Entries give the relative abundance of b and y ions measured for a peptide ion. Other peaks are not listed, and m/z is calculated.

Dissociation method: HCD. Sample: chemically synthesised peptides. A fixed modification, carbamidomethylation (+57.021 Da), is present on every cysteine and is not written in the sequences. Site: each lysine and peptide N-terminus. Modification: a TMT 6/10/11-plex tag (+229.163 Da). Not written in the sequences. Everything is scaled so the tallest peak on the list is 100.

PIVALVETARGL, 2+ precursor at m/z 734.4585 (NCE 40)
132.102	5	y1+
189.123	5	y2+
327.223	6	b1+
345.224	11	y3+
416.262	14	y4+
440.307	78	b2+
517.309	52	y5+
539.375	70	b3+
610.413	100	b4+
640.400	14	b10++
646.352	10	y6+
723.497	99	b5+
745.420	21	y7+
822.565	35	b6+
858.504	19	y8+
929.541	39	y9+
951.608	22	b7+
1028.610	37	y10+
1052.655	7	b8+
1123.692	3	b9+
1141.694	18	y11+

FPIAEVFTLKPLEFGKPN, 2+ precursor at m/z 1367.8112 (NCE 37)
230.114	5	y2+
377.239	100	b1+
474.291	15	b2+
587.375	31	b3+
644.393	14	y4+
658.413	23	b4+
744.453	5	y9++
787.455	48	b5+
791.461	15	y5+
800.995	2	y10++
802.994	11	b10++
851.519	4	y11++
886.524	26	b6+
908.063	1	b12++
920.504	6	y6+
925.053	4	y12++
972.584	6	b13++
974.587	2	y13++
1033.592	15	b7+
1039.109	2	y14++
1046.118	1	b14++
1074.627	3	y15++
1130.641	33	y8+
1134.640	14	b8+
1179.696	9	y17++
1247.724	5	b9+
1253.258	18	b16++
1487.899	3	y9+
1604.982	6	b10+

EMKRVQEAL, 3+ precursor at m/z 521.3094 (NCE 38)
132.102	100	y1+
203.139	53	y2+
359.213	53	b1+
424.259	79	b3++
490.253	11	b2+
502.310	26	b4++
551.844	66	b5++
602.358	76	y8++
680.395	39	b7++
715.913	8	b8++

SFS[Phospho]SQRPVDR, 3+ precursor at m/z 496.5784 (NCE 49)
175.119	100	y1+
243.637	5	y4++
290.146	10	y2+
317.202	32	b1+
385.717	2	y6++
389.214	13	y3+
464.271	13	b2+
486.267	61	y4+

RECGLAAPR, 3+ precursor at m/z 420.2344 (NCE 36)
175.119	63	y1+
193.639	10	b1++
258.161	5	b2++
272.172	31	y2+
338.176	6	b3++
343.209	24	y3+
366.687	13	b4++
386.271	4	b1+
414.246	100	y4+
423.229	33	b5++
458.747	78	b6++
494.266	38	b7++
515.314	12	b2+
527.330	17	y5+
584.352	22	y6+
732.366	4	b4+
744.382	9	y7+
845.450	7	b5+
873.425	9	y8+
916.487	11	b6+
987.524	4	b7+

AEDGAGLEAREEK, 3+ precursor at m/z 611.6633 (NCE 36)
301.207	7	b1+
376.276	11	y1+
395.735	2	y4++
430.250	9	b2+
431.253	92	y5++
495.775	3	y6++
505.318	10	y2+
545.277	43	b3+
552.317	1	y7++
580.827	2	y8++
600.315	10	b10++
602.298	6	b4+
616.346	7	y9++
634.361	19	y3+
644.857	100	y10++
664.836	4	b11++
673.335	7	b5+
702.370	15	y11++
729.357	7	b12++
730.357	30	b6+
766.891	12	y12++
843.441	16	b7+
972.484	25	b8+
1043.521	4	b9+

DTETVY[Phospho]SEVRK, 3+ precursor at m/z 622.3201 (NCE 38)
266.692	13	y2++
316.226	100	y3++
345.197	36	b1+
376.276	43	y1+
380.748	5	y4++
424.264	6	y5++
446.245	9	b2+
532.377	1	y2+
545.778	3	y6++
575.287	19	b3+
595.313	4	y7++
631.445	2	y3+
645.836	8	y8++
676.335	18	b4+
710.358	1	y9++
745.342	5	b10++
760.882	7	y10++
775.404	14	b5+
1018.433	2	b6+
1234.508	2	b8+

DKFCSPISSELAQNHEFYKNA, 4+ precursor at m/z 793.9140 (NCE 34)
345.197	18	b1+
351.731	5	b2++
425.265	5	b3++
436.247	2	y5++
505.281	18	b4++
548.797	35	b5++
561.356	24	y3+
569.298	14	y7++
597.323	6	b6++
626.320	3	y8++
653.865	39	b7++
697.381	24	b8++
724.419	31	y4+
725.042	9	b15+++
740.897	19	b9++
768.056	17	b16+++
805.418	100	b10++
861.960	35	b11++
871.488	50	y5+
897.479	31	b12++
933.963	3	y14++
961.508	13	b13++
1000.530	34	y6+
1009.554	4	b4+
1018.530	11	b14++
1096.586	4	b5+
1137.589	7	y7+
1251.632	5	y8+

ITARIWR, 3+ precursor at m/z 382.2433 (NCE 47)
175.119	100	y1+
336.224	13	b4++
343.254	78	b1+
351.214	3	y5++
361.198	50	y2+
401.738	4	y6++
444.302	41	b2+
474.282	26	y3+
515.339	12	b3+